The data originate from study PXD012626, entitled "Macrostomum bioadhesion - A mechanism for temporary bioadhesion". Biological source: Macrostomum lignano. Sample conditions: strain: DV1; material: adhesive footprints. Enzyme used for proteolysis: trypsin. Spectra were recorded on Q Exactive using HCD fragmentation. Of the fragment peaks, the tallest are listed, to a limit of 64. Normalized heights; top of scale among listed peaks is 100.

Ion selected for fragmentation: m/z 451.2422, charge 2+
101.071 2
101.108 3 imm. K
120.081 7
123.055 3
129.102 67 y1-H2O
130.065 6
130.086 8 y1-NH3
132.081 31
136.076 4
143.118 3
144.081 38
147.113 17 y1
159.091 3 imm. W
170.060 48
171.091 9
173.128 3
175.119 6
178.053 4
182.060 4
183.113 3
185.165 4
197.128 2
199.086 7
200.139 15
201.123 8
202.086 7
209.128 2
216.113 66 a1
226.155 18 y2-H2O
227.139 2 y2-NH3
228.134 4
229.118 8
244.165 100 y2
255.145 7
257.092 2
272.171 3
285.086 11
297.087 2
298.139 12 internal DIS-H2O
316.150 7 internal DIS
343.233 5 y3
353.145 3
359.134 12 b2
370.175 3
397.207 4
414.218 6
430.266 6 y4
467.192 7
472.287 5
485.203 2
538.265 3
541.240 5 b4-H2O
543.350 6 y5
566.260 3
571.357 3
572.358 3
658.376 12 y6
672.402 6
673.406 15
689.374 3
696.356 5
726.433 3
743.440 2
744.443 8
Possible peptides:
- (+57.02)-WDISVPK (probable)
PTMs: carbamidomethylation on the N-terminus
Theoretical neutral mass: 900.4705 Da
Precursor error: -0.7 ppm
Observed mass: 900.470 Da